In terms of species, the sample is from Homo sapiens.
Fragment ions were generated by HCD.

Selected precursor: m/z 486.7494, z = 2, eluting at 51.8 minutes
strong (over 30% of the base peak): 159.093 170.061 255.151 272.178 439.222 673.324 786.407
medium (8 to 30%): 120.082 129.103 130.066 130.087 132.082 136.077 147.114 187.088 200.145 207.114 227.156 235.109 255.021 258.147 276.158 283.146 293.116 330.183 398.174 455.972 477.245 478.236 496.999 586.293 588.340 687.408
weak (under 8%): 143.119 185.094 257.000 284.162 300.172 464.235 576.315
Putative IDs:
#1 WLSFYEK [very strong, 99%]
Chemical formula: C49H65N9O12
Calculated mass: 971.4753 Da
Precursor error: +9.2 ppm
Matched intensity: 58%
Bonds covered: 6 of 6
Taxon: Homo sapiens
Measured neutral mass: 971.484 Da
What each peak is: 120.082 (F immonium); 129.103 (y1-H2O+); 130.087 (y1-NH3+); 136.077 (Y immonium); 147.114 (y1+); 159.093 (W immonium); 207.114 (internal SF-CO); 235.109 (internal SF); 258.147 (y2-H2O+); 272.178 (a2+); 276.158 (y2+); 293.116 (internal YE); 300.172 (b2+); 398.174 (internal SFY); 439.222 (y3+); 478.236 (prec-NH3++); 586.293 (y4+); 673.324 (y5+); 786.407 (y6+)